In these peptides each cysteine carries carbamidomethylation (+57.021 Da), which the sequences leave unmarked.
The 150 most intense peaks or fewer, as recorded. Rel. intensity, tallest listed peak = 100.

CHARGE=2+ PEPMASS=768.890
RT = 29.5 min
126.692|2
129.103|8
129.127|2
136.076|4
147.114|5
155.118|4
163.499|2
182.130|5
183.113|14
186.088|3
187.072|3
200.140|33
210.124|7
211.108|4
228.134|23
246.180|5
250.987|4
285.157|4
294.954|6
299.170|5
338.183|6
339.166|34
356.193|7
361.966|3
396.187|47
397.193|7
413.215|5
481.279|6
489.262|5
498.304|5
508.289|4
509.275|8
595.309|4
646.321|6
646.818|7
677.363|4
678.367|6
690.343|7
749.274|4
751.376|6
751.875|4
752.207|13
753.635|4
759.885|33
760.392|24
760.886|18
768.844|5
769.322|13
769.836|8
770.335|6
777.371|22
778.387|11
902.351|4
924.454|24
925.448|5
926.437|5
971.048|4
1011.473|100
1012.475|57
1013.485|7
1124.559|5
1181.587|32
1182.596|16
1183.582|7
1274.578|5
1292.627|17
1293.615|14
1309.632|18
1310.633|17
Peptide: QVQGISFSSNNEVK - 99%
Cleavages seen: 10 of 13; Observed mass: 1535.765 Da; Residues the ladder does not order: Q1-V2, S9-N10, N11-E12
Peaks accounted for:
129.103: y1-18
147.114: y1
186.088: int(QG)
200.140: a2
210.124: b2-18
211.108: b2-17
228.134: b2
246.180: y2
285.157: int(VQG)
299.170: int(QGI)
338.183: b3-18
339.166: b3-17
356.193: b3
396.187: b4-17
397.193: b4-17 isotope
413.215: b4
489.262: y4
508.289: b5-18
509.275: b5-17
595.309: b6-18
646.321: y12-18^2
646.818: y12-17^2
690.343: y6
759.885: parent-18^2
760.392: parent-18^2 isotope
777.371: y7
924.454: y8
1011.473: y9
1012.475: y9 isotope
1013.485: y9 2nd isotope
1124.559: y10
1181.587: y11
1182.596: y11 isotope
1274.578: b12-17
1292.627: y12-17
1309.632: y12
1310.633: y12 isotope

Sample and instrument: Taxonomy: Homo sapiens. Proteolytic enzyme: trypsin. The method of fragmentation was HCD.